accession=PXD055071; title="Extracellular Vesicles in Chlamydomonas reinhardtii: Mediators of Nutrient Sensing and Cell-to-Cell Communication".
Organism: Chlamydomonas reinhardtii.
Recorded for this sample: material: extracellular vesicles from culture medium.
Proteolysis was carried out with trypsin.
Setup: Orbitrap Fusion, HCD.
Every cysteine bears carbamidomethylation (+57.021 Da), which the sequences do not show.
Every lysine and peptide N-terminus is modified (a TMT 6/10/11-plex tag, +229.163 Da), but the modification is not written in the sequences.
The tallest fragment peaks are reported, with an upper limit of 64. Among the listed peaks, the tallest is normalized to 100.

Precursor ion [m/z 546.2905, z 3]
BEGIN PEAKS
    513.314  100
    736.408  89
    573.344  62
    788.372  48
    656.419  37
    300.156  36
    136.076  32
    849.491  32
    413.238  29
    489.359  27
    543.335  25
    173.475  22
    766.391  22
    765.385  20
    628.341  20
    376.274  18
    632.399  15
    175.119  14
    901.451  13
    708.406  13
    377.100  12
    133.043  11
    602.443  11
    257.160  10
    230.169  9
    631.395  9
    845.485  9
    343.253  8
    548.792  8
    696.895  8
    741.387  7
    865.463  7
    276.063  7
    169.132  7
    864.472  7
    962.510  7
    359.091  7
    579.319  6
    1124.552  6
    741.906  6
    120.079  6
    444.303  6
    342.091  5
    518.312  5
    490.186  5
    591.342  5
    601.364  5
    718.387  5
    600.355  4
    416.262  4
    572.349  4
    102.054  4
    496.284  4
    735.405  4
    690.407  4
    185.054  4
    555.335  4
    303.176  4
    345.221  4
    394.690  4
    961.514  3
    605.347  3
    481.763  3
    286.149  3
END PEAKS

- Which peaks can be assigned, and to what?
  m/z 175.119: y(1)
m/z 303.176: y(2)
m/z 416.262: y(3)
m/z 513.314: y(4)
m/z 257.160: y(4)²⁺
m/z 628.341: y(5)
m/z 788.372: y(6)
m/z 394.690: y(6)²⁺
m/z 901.451: y(7)
m/z 343.253: b(1)
m/z 444.303: b(2)
m/z 573.344: b(3)
m/z 736.408: b(4)
m/z 849.491: b(5)
m/z 1124.552: b(7)
m/z 286.149: y(2)-NH3
m/z 496.284: y(4)-NH3
m/z 555.335: b(3)-H2O
m/z 276.063: int CD
m/z 102.054: E immonium
m/z 133.043: C(cam) immonium
m/z 136.076: Y immonium
m/z 230.169: whole tag

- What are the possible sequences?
  ITEYLCDPLQR (prob. 0.99)

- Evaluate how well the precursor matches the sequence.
  Compared with the calculated m/z (546.2904), the error amounts to +0.2 ppm.

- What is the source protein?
  Beta-adaptin appendage C-terminal subdomain domain-containing protein (CHLRE_11g478156v5, A0A2K3D8H2), residues 118 to 128.

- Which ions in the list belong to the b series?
  b1, b2, b3, b4, b5 and b7.